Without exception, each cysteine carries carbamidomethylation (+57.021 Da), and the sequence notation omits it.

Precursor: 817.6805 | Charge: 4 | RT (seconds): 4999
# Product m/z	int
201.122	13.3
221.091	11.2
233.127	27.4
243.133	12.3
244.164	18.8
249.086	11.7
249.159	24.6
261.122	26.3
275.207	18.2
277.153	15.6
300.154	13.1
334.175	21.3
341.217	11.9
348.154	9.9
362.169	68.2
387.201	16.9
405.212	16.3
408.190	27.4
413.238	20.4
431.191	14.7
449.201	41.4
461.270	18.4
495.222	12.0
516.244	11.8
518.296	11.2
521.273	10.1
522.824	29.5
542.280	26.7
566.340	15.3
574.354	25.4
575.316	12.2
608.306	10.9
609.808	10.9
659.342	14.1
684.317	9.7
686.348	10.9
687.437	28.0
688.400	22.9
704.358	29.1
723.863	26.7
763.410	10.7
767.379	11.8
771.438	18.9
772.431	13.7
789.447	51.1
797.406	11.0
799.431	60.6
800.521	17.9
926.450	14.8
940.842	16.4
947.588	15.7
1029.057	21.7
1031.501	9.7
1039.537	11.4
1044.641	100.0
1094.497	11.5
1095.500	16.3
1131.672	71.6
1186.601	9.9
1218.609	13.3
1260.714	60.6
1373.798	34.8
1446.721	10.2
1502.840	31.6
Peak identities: y2+ 275.21; y4+ 461.27; y5+ 574.35; y6+ 687.44; y7+ 800.52; y8+ 947.59; y9+ 1044.64; y9++ 522.82; y10+ 1131.67; y10++ 566.34; y11+ 1260.71; y12+ 1373.80; y13+ 1502.84; y19++ 1029.06; b2+ 249.09; b3+ 362.17; b4+ 449.20; b4-H2O+ 431.19; a2+ 221.09; a3+ 334.18; int. LS 201.12; int. PY-CO 233.13; int. EL 243.13; int. YL-CO 249.16; int. PY 261.12; int. YL 277.15; int. AVE 300.15; int. SPY 348.15; int. PYF 408.19; int. AVEL 413.24; int. SPYF 495.22; int. PYFI 521.27; int. PYFINK 763.41
Call: [Formyl]-GYLSPYFINKPETGAVELESPFILLADKK
ID confidence: 0.85
Modified residues: formylation on the N-terminus
Calculated mass: 3266.7115 Da
Error: -5.7 ppm
Intensity explained: 62%
Bonds covered: 15 of 28
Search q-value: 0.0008
Precursor neutral mass: 3266.693 Da

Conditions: The protease used was trypsin. The spectra come from Orbitrap Fusion Lumos, and fragmentation was by HCD.